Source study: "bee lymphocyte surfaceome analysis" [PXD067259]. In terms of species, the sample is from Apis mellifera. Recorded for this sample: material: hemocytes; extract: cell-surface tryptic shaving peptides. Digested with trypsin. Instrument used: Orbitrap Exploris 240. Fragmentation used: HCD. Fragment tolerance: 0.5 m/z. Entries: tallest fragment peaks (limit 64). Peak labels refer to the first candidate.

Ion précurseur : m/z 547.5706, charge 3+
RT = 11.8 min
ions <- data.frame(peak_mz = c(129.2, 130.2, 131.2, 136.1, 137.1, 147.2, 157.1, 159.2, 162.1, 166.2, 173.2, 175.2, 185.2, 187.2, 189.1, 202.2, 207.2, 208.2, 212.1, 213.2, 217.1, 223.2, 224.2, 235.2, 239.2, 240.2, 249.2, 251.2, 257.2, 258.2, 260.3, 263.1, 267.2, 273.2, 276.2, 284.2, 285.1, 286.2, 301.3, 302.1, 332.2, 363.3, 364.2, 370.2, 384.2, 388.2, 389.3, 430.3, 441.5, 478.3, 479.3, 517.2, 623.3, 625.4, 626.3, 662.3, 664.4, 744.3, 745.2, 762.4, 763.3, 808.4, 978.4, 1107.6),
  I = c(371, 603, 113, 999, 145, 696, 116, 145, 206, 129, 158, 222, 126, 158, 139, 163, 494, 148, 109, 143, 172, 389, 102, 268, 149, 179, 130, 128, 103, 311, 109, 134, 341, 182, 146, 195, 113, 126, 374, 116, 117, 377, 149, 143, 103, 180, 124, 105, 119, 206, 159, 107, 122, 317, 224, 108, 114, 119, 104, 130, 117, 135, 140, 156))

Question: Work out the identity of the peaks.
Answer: immonium Y = 136.1; y1 = 147.2; y1-NH3 = 130.2; a2 = 207.2; y3 = 363.3; y1-H2O = 129.2; y5 = 625.4; y2-H2O = 258.2; b2 = 235.2; y4 = 478.3; y2 = 276.2; a3 = 370.2; y6 = 762.4; b5 = 664.4

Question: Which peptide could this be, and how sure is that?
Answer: FSYHETNHFDSEK (almost certain, 99%)

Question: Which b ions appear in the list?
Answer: b2 and b5.